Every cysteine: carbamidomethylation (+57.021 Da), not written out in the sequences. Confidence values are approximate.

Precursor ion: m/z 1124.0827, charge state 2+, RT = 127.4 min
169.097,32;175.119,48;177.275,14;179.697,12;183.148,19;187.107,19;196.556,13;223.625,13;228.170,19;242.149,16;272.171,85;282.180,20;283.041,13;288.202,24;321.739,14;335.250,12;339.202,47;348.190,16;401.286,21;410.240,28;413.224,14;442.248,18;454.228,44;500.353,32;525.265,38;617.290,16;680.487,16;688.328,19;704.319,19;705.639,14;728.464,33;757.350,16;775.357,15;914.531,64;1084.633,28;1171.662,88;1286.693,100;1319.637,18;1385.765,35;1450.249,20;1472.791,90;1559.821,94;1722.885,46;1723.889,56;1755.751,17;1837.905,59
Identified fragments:
169.097 b2
175.119 y1
187.107 int SV
242.149 int LQ
282.180 b3
288.202 y2
339.202 int PLQ
401.286 y3
410.240 b4
454.228 int PLQD
500.353 y4
525.265 b5
617.290 int PLQDY
688.328 b6
704.319 int PLQDYS
728.464 y6
757.350 b7-18
775.357 b7
914.531 y8
1084.633 y10
1171.662 y11
1286.693 y12
1385.765 y13
1472.791 y14
1559.821 y15
1722.885 y16
1723.889 y16 isotope
1837.905 y17
Leading candidate: APLQDYSSVDSGLGEEVVILR
Certainty: 99%
Other possibilities: none close
Calculated mass: 2246.1430 Da
Matched intensity: 77%
Cleavages seen: 16 of 20
Protein: Zgc:152830 (zgc:152830, A0A671U9K6)
Species: Sparus aurata
Observed mass: 2246.151 Da

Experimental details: Species sampled: Sparus aurata. Conditions of this sample: material: liver; trial: net handling; time: 45 days. Proteins were proteolysed with trypsin. Instrument = Q Exactive.